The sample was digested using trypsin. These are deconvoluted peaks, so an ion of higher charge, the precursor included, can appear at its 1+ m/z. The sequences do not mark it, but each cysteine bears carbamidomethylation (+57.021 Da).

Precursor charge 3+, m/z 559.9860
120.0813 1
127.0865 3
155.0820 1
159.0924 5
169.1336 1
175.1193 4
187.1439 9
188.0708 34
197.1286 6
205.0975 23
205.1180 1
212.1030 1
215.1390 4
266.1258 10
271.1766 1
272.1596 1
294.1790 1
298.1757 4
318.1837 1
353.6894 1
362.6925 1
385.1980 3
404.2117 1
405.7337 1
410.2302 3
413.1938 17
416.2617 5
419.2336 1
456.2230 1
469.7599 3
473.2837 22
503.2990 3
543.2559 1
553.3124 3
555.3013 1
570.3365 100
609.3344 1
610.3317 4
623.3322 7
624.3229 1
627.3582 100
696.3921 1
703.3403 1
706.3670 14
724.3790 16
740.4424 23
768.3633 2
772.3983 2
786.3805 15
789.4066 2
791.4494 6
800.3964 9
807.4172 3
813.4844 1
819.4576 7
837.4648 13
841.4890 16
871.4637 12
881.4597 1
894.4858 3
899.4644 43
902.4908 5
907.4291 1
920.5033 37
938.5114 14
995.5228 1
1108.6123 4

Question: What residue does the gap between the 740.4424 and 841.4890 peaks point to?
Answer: They sit 101.0466 apart, and that matches threonine (T) (residue mass 101.0477).

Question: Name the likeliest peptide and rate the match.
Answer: GAHFPLTLTLGPGGALR
Assignment confidence: 0.99
Alternatives: nothing close

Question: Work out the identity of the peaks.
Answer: 175.12 y1, 416.26 y4, 473.28 y5, 570.34 y6, 627.36 y7, 740.44 y8, 841.49 y9, 266.13 b3, 413.19 b4, 623.33 b6, 724.38 b7, 362.69 b7++, 837.46 b8, 419.23 b8++, 938.51 b9, 469.76 b9++, 1108.61 b11, 271.18 y2-NH3, 553.31 y6-NH3, 610.33 y7-NH3, 706.37 b7-H2O, 353.69 b7-H2O++, 819.46 b8-H2O, 410.23 b8-H2O++, 920.50 b9-H2O, 385.20 a4, 127.09 int. GP-CO, 155.08 int. GP, 187.14 int. LT-CO, 197.13 int. LT-H2O, 212.10 int. GPG, 215.14 int. LT, 272.16 int. TLG, 120.08 imm F

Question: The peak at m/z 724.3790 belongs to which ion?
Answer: m/z 724.3790, ion b7, the first 7 residues (GAHFPLT), charge 1+.